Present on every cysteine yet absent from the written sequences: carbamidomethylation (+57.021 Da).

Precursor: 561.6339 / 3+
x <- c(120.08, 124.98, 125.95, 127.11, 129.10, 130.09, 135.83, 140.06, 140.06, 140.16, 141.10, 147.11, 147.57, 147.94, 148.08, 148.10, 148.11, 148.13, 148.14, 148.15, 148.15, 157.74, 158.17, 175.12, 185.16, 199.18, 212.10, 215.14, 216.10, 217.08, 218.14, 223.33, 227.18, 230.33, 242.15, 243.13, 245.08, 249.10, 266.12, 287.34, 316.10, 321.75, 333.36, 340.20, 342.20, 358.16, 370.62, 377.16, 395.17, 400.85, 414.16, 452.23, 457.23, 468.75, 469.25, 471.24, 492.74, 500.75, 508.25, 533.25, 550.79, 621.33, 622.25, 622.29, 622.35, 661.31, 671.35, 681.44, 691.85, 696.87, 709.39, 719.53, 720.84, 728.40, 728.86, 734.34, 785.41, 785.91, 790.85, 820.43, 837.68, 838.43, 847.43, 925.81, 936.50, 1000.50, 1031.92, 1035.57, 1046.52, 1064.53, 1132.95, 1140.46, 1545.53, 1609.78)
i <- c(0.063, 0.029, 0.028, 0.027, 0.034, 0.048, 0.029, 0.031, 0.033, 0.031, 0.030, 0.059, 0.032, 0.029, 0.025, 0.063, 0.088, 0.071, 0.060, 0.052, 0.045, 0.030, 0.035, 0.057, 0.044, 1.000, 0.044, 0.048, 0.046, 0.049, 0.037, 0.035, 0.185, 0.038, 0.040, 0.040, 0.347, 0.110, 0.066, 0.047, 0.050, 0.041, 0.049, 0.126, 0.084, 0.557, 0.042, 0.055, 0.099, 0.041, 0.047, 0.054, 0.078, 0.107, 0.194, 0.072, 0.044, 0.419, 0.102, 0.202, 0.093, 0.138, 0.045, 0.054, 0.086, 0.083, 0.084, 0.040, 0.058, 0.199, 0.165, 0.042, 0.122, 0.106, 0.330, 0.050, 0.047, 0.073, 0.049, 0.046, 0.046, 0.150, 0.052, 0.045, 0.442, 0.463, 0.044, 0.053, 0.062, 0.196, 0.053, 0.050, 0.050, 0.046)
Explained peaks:
* 175.12 = y(1) +R
* 533.25 = y(4) +PNM[Oxidation]
* 661.31 = y(5) +Q
* 452.23 = y(7)++ +NK
* 1000.50 = y(8) +P
* 500.75 = y(8)++
* 671.35 = y(11)++ +ELV
* 728.86 = y(12)++ +D
* 785.41 = y(13)++ +I
* 227.18 = b(2) +LI
* 342.20 = b(3) +D
* 471.24 = b(4) +E
* 469.25 = y(4)-CH4SO
* 936.50 = y(8)-CH4SO
* 468.75 = y(8)-CH4SO++
* 1035.57 = y(9)-CH4SO
* 696.87 = y(12)-CH4SO++
* 199.18 = a(2)
* 340.20 = int PNK
* 358.16 = int IDE
* 457.23 = int DELV
* 785.91 = y(13)++ 13C
Interpretation: LIDELVPNKQPNM[Oxidation]R
How sure: near certain, 99%
Other candidates: none found
Mods: oxidation on M13 | Calculated mass: 1681.8821 Da | Precursor mass error: -1.3 ppm | Neutral mass: 1681.880 Da | Residues the ladder does not order: L5-V6, N8-K9, P11-M13

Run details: The enzyme used for digestion was trypsin. MS/MS acquired on Q Exactive.